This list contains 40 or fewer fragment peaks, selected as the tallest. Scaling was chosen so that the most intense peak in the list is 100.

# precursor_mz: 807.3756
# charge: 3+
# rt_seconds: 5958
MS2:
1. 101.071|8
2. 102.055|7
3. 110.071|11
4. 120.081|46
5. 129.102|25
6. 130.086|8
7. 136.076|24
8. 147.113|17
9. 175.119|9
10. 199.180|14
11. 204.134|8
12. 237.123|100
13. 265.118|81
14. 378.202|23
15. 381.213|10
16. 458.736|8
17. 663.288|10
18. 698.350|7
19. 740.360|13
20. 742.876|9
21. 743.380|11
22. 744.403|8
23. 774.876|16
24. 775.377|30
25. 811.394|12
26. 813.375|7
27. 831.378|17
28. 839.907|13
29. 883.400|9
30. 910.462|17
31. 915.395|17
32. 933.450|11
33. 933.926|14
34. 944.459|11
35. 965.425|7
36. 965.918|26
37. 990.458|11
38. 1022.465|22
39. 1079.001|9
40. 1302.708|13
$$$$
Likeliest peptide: TYILTC[+47.9847]EHDVLRDDGIM[+15.9949]YAK
Assignment confidence: 35%
Observed mass: 2419.105 Da
Annotated peaks:
237.123,a2
265.118,b2
775.377,y13++ M+1
129.102,y1-H2O
136.076,imm(Y)
378.202,b3
147.113,y1
774.876,y13++
110.071,imm(H)
743.380,y13-CH4SO++ M+1
381.213,y3
742.876,y13-CH4SO++
130.086,y1-NH3
102.055,imm(E)
698.350,y6
965.425,y16++
813.375,y7

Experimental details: Source organism: Mus musculus. Sample conditions: genotype: wild type; material: lung; extract: integral membrane fraction (carbonate-extracted); time: adult. Enzyme used for proteolysis: trypsin.